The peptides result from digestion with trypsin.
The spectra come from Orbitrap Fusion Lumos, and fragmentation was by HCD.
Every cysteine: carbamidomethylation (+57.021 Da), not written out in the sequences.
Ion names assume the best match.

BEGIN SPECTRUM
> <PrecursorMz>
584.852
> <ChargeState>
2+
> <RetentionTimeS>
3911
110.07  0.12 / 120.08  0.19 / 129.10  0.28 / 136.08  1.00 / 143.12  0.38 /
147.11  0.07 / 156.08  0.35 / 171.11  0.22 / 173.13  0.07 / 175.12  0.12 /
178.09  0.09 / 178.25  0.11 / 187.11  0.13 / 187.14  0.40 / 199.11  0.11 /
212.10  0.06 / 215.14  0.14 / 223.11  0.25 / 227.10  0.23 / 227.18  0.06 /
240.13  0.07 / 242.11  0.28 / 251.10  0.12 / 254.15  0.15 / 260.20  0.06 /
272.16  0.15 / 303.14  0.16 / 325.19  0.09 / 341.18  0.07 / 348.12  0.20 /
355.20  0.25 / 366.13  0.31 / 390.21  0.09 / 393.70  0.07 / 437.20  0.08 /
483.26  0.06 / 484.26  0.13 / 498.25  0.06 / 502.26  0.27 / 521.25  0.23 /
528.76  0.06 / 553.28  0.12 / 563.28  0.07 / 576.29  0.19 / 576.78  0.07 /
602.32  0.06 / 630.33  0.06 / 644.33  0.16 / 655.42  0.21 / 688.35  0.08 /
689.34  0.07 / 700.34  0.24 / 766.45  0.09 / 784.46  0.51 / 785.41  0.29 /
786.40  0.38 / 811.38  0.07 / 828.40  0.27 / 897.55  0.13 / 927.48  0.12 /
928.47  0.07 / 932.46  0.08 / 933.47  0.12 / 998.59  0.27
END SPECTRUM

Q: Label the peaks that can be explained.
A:
mz,ion
147.11,y1 +K
260.20,y2 +L
655.42,y6
784.46,y7 +E
897.55,y8 +I
998.59,y9 +T
171.11,b2 +AV
272.16,b3 +T
129.10,y1-H2O
766.45,y7-H2O
254.15,b3-H2O
143.12,a2
325.19,PNL internal

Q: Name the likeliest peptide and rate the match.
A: AVTIEAPNLLK [99%]

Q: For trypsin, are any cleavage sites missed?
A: No, none.